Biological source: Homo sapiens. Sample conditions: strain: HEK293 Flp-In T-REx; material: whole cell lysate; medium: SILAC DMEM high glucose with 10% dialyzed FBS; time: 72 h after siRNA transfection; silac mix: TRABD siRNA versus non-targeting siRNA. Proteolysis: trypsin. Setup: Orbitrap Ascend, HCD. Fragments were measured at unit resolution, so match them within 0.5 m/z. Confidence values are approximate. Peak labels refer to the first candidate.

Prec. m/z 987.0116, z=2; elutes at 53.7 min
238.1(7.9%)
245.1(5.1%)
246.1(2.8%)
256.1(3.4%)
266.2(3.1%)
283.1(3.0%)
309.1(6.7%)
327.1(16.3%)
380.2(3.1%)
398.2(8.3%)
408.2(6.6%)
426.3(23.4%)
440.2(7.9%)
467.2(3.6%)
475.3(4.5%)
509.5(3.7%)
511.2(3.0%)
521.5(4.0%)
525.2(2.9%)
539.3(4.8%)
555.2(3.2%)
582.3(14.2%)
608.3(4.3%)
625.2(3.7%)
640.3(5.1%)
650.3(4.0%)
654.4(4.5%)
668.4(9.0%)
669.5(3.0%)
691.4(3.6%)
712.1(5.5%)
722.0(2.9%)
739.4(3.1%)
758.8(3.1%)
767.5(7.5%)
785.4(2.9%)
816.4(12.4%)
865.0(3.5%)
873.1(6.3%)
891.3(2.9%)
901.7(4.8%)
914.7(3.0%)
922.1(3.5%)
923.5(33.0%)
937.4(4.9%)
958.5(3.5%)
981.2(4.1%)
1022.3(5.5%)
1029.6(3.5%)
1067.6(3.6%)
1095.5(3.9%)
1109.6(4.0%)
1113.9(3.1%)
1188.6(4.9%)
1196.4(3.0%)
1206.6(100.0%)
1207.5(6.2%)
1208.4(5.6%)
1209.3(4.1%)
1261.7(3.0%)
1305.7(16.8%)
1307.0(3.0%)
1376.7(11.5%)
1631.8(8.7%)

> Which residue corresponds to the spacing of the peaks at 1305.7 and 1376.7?
That is a gap of 71.0, so it matches alanine (A) (residue mass 71.0).

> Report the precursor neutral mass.
It comes to 1972.009 Da, via (m/z − 1.00728) × 2.

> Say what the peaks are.
440.2 is y(4); 511.2 is y(5); 582.3 is y(6); 640.3 is a(7); 650.3 is b(7)-H2O; 668.4 is b(7); 669.5 is b(7) iso1; 767.5 is b(8); 816.4 is y(17)^2; 873.1 is y(18)^2; 923.5 is y(9); 1109.6 is y(11); 1188.6 is y(12)-H2O; 1206.6 is y(12); 1207.5 is y(12) iso1; 1305.7 is y(13); 1376.7 is y(14); 1631.8 is y(17)

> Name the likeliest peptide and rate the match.
VELPGTAVPSVPEDAAPASR(+10.01)
Match confidence: 99%
Other contenders: none found

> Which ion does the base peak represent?
m/z 1206.6 corresponds to y(12), i.e. the last 12 residues (PSVPEDAAPASR), charge 1+.

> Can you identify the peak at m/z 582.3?
Peak m/z 582.3 -> y(6): the last 6 residues (AAPASR), charge 1+.